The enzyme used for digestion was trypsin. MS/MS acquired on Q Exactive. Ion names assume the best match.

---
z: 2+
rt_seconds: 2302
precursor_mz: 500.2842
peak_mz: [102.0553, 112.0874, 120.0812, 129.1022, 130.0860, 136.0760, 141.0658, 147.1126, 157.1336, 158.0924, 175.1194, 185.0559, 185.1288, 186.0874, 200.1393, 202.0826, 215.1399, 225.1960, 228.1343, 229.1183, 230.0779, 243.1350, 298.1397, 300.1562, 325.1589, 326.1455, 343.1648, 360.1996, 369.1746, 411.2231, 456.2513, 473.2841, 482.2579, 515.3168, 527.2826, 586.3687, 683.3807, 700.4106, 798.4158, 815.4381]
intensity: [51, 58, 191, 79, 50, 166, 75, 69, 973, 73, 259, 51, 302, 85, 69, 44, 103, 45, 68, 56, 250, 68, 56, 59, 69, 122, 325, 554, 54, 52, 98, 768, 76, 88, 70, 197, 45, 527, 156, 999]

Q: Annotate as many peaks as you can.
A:
mz,ion
112.09,immonium R-17
157.13,a2
158.09,y1-17
175.12,y1
185.13,b2
186.09,internal GQ
200.14,internal NL-28
202.08,internal DN-28
228.13,internal NL
229.12,internal LD
230.08,internal DN
300.16,b3
343.16,internal LDN
360.20,y3
473.28,y4
527.28,b5
586.37,y5
683.38,y6-17
700.41,y6
798.42,y7-17
815.44,y7

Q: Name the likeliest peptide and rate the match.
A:
#1 ALDNLIGQR: 99%

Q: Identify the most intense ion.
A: For m/z 815.4381, the assignment is y7: the last 7 residues (DNLIGQR), charge 1+.